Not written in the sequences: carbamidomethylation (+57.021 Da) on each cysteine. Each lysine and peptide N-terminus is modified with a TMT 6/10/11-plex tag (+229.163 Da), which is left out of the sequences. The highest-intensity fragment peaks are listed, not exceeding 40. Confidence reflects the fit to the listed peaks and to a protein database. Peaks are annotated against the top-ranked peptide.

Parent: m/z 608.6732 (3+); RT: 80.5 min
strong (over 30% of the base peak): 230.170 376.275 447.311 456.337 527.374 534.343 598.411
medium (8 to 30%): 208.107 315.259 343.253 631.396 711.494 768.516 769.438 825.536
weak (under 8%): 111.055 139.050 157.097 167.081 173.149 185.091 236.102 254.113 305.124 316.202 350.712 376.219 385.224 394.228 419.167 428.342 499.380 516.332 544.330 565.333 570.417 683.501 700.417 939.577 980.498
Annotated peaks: 157.10 [internal PS-28], 167.08 [internal PS-18], 185.09 [internal PS], 230.17 [tag ion], 315.26 [a1], 316.20 [y4(2+)], 343.25 [b1], 350.71 [y5-98(2+)], 376.28 [y1], 394.23 [y6-98(2+)], 428.34 [a2], 447.31 [y2], 456.34 [b2], 499.38 [a3], 516.33 [y3-18], 527.37 [b3], 534.34 [y3], 570.42 [a4], 598.41 [b4], 631.40 [y4], 683.50 [a5], 700.42 [y5-98], 711.49 [b5], 768.52 [b6], 825.54 [b7], 939.58 [b8]
First choice: LLAALGGNSS[+79.9663]PSAK
Confidence: 95%
Other possibilities: none close
Elemental formula: C71[13C]8H137N18[15N]2O26P; Precursor mass error: +1.0 ppm; Measured neutral mass: 1822.998 Da; Peptide ends: one end was not made by the enzyme; Residues whose order the peaks leave open: S9-S10

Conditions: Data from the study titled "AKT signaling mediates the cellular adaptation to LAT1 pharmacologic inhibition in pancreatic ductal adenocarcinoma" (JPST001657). The sample was prepared from Homo sapiens. Proteolysis: trypsin. Tandem mass spectra were obtained on Q Exactive.